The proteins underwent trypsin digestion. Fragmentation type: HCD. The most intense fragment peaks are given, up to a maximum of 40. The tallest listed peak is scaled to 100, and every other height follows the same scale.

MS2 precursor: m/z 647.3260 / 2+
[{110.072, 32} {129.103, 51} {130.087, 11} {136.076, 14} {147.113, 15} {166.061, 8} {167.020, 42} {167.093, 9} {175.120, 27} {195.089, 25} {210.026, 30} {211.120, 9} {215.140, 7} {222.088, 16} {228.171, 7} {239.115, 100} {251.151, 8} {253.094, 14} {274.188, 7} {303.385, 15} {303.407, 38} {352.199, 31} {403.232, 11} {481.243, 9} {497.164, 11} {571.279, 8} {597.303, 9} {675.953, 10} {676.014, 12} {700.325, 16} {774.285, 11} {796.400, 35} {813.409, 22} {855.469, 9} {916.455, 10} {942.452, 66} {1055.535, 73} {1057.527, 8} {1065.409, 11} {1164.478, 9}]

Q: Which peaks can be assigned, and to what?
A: 175.120 [y1 +R] | 571.279 [y4 +QHM] | 700.325 [y5 +E] | 813.409 [y6 +I] | 942.452 [y7 +E] | 1055.535 [y8 +I] | 239.115 [b2 +TH] | 352.199 [b3 +I] | 481.243 [b4 +E] | 211.120 [a2] | 251.151 [internal-HI] | 110.072 [imm H]

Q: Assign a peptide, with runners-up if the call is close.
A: THIEIEQHMR (prob. 99%)

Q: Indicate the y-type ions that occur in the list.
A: y1, y4, y5, y6, y7 and y8.

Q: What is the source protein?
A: IP02589p (CG31873, Q1WW96), residues 46 to 55 (other genes whose proteins hold it: 1).

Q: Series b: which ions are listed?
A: b2, b3 and b4.

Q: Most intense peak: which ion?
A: Assignment for m/z 239.115: b2, i.e. the first 2 residues (TH), charge 1+.